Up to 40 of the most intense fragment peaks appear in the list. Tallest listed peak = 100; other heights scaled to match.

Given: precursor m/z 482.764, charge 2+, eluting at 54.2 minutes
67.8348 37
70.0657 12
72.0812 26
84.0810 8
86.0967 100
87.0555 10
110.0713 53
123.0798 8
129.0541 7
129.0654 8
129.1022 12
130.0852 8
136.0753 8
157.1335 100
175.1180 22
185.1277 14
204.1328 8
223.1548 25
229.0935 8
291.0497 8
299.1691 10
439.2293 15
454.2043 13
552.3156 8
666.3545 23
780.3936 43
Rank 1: ALNNLYTR
Match confidence: near certain
Explained intensity: 61%
Bonds covered: 5 of 7
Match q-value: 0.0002
Protein match: CobW C-terminal domain-containing protein (CHLRE_16g692901v5, A0A2K3CSE2)
Position in protein: 164-171
Organism: Chlamydomonas reinhardtii
Neutral mass: 963.513 Da
Annotated peaks: 86.0967: imm(L/I) | 87.0555: imm(N) | 136.0753: imm(Y) | 157.1335: a2 | 175.1180: y1 | 185.1277: b2 | 229.0935: int. NN | 299.1691: b3 | 439.2293: y3 | 552.3156: y4 | 666.3545: y5 | 780.3936: y6

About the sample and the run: organism=Chlamydomonas reinhardtii. Sample details: material: soluble secretome of mating gametes; extract: SDS-PAGE gel slice, tryptic digest. The proteins were cleaved with trypsin. MS instrument: Orbitrap Fusion.